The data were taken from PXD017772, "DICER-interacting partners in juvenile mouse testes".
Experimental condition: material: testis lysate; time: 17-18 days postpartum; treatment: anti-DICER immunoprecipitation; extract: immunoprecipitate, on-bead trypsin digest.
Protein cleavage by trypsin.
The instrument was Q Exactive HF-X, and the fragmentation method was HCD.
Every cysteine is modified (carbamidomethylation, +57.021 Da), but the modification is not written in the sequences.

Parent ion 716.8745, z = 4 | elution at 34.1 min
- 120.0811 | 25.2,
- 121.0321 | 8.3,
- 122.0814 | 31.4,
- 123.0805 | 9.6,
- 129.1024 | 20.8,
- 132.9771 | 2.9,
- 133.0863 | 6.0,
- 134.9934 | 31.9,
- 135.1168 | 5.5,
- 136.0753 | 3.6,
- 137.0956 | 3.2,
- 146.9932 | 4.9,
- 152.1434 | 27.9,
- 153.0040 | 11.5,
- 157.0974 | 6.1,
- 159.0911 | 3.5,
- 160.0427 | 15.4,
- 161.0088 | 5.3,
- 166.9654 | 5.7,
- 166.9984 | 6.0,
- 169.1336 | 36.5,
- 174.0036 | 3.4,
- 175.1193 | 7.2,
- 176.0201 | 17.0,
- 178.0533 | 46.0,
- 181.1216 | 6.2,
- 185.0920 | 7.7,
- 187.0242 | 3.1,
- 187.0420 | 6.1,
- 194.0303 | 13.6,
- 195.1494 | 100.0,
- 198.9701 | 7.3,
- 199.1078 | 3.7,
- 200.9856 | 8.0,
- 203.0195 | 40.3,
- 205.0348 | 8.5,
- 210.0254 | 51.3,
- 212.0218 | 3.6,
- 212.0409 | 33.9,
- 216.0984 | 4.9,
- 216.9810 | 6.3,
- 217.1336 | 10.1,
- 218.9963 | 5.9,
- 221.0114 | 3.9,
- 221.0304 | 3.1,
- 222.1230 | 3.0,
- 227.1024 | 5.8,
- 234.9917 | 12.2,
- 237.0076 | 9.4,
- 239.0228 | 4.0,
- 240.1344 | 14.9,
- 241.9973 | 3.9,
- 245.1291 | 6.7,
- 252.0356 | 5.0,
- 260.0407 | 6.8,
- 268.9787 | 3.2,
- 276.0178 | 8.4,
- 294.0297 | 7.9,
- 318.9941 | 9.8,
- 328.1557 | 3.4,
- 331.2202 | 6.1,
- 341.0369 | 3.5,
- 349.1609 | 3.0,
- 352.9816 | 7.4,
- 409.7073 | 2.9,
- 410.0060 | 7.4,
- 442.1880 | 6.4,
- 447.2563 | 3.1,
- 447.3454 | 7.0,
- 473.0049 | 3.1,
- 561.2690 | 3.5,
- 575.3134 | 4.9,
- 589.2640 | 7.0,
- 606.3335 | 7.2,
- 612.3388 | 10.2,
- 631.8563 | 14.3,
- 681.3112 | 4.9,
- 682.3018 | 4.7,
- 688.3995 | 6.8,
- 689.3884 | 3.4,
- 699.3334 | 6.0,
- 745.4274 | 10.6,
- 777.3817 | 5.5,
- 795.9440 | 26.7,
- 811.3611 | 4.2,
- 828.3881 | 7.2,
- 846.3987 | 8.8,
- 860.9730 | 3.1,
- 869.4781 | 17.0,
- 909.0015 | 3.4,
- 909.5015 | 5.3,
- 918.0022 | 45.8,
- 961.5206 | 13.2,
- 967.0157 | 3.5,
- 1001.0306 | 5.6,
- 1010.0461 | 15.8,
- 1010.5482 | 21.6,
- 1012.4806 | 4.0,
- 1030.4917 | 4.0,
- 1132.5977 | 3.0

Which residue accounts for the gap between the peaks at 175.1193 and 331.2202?
Observed 156.1009, residue mass 156.1011, matched to arginine (R).

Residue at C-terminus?
Arginine (R)

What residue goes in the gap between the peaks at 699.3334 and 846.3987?
The observed gap, 147.0653, agrees with the residue mass of phenylalanine (F), 147.0684.

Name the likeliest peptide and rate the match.
EKPETNFPSPFTNILCGIIFVERR
How sure: 99%

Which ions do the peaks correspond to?
175.1193,y1
331.2202,y2
575.3134,y9 2+
631.8563,y10 2+
688.3995,y11 2+
745.4274,y12 2+
795.9440,y13 2+
869.4781,y14 2+
918.0022,y15 2+
612.3388,y15 3+
961.5206,y16 2+
1010.0461,y17 2+
699.3334,b6
846.3987,b7
1030.4917,b9
222.1230,y3-NH3 2+
1132.5977,y9-NH3
860.9730,y14-NH3 2+
909.0015,y15-H2O 2+
240.1344,b2-H2O
682.3018,b6-NH3
828.3881,b7-H2O
1012.4806,b9-H2O
589.2640,internal PETNF
120.0811,imm F
909.5015,y15-H2O 2+ iso1
1010.5482,y17 2+ iso1

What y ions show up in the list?
y1, y2, y9, y10, y11, y12, y13, y14, y15, y16 and y17.

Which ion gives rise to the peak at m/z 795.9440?
You are looking at y13 2+ at m/z 795.9440, which corresponds to the last 13 residues (TNILCGIIFVERR), charge 2+.

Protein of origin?
Endoribonuclease Dicer (Dicer1, Q8R418), residues 428 to 451.

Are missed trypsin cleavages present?
Yes: after R23 (1 in all).